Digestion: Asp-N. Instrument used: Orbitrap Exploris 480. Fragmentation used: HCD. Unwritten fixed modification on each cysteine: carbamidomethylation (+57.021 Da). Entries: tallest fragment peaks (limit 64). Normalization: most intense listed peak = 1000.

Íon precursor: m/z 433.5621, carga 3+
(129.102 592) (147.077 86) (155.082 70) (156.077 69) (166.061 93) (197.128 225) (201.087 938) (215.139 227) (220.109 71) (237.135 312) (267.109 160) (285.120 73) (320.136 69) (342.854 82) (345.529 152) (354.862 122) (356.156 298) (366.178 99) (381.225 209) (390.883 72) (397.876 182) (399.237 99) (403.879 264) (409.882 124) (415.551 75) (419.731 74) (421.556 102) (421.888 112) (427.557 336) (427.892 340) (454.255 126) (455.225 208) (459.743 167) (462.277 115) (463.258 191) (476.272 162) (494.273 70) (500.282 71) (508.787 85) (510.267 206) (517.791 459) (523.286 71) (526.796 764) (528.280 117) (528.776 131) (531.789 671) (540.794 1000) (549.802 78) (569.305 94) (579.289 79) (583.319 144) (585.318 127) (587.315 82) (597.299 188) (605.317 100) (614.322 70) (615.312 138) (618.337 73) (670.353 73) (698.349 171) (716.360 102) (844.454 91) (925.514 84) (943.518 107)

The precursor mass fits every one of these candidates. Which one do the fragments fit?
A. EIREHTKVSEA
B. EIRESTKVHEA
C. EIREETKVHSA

B, peptide EIRESTKVHEA. Matched fragment ions of the b and y series: 6 for A, 13 for B and 5 for C.

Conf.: 99%
Identified fragments: 356.156 is y3, 455.225 is y4, 583.319 is y5, 528.776 is y9^2, 585.318 is y10^2, 399.237 is b3, 528.280 is b4, 615.312 is b5, 716.360 is b6, 844.454 is b7, 943.518 is b8, 540.794 is b9^2, 605.317 is b10^2, 201.087 is y2-H2O, 381.225 is b3-H2O, 510.267 is b4-H2O, 597.299 is b5-H2O, 698.349 is b6-H2O, 925.514 is b8-H2O, 463.258 is b8-H2O^2, 531.789 is b9-H2O^2, 215.139 is a2, 500.282 is a4, 587.315 is a5, 427.557 is parent-H2O^3, 427.892 is parent-NH3^3, 237.135 is internal VH, 267.109 is internal HE, 366.178 is internal VHE, 494.273 is internal KVHE